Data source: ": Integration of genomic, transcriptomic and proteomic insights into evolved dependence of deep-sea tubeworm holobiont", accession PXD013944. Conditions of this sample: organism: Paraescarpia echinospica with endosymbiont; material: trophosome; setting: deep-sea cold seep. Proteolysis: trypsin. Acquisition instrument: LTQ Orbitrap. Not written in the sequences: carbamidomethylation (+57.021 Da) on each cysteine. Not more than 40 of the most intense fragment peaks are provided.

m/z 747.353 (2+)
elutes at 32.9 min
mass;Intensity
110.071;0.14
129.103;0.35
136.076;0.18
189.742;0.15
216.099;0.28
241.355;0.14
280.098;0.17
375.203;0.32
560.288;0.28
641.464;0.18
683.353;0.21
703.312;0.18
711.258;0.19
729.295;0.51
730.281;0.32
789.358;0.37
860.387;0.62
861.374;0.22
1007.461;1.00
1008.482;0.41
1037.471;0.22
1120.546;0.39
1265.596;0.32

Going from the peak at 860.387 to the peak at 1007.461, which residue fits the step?
Measured gap 147.074 versus residue mass 147.068: a match to phenylalanine (F).

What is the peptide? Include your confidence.
NTGTLFANDANAER
Assignment confidence: very strong, 99%

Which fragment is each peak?
b2+ 216.099
y3+ 375.203
y5+ 560.288
y7+ 789.358
y8+ 860.387
y9+ 1007.461
y10+ 1120.546

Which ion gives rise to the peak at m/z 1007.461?
The signal at m/z 1007.461 is annotated y9+: the last 9 residues (FANDANAER), charge 1+.

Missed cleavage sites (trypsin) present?
None were missed.

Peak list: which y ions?
y3, y5, y7, y8, y9 and y10.